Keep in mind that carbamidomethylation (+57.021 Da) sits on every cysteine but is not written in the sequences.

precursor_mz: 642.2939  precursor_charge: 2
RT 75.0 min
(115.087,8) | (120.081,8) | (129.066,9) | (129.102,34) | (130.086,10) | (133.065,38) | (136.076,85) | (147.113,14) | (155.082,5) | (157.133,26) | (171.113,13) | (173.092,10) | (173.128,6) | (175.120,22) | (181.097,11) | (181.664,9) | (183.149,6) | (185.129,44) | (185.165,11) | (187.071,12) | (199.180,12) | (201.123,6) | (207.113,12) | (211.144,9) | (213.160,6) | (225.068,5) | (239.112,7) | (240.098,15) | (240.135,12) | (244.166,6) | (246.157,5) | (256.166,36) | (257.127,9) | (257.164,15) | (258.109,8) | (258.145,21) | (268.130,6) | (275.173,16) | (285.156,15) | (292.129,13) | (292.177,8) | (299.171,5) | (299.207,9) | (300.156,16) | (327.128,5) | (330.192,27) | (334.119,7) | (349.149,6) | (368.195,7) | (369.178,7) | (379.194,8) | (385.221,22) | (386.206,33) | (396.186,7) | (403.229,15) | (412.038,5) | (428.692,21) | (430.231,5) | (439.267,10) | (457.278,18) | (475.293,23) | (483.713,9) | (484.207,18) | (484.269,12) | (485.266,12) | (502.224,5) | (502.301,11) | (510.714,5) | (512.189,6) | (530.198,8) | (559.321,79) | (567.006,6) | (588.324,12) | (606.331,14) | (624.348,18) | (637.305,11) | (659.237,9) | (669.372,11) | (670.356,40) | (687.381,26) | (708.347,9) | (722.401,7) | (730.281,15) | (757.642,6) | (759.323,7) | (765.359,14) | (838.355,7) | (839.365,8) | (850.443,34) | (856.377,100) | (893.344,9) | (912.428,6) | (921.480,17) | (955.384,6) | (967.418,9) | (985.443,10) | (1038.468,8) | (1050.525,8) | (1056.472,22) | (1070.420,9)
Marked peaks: 175.120: y1 +R; 246.157: y2 +A; 484.269: y4 +HT; 759.323: y6 +CD; 856.377: y7 +P; 428.692: y7++; 171.113: b2 +LG; 300.156: b3 +E; 483.713: y8-H2O++; 484.207: y8-NH3++; 510.714: b9-H2O++
Putative peptide: LGEQPCDHTAR 99%
Molecular formula: C51H82N18O19S | Monoisotopic mass: 1282.5724 Da | Error: +0.6 ppm | Intensity explained: 15% | Cleavages seen: 7 of 10 | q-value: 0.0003 | Observed mass: 1282.573 Da | Order not fixed by the main ion series: L1-G2, C6-D7, H8-T9

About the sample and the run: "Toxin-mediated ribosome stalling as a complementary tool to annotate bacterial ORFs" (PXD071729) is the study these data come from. Sample source (organism): Mycobacterium tuberculosis H37Rv. Enzyme: trypsin. Measurements were performed with Orbitrap Eclipse as the instrument.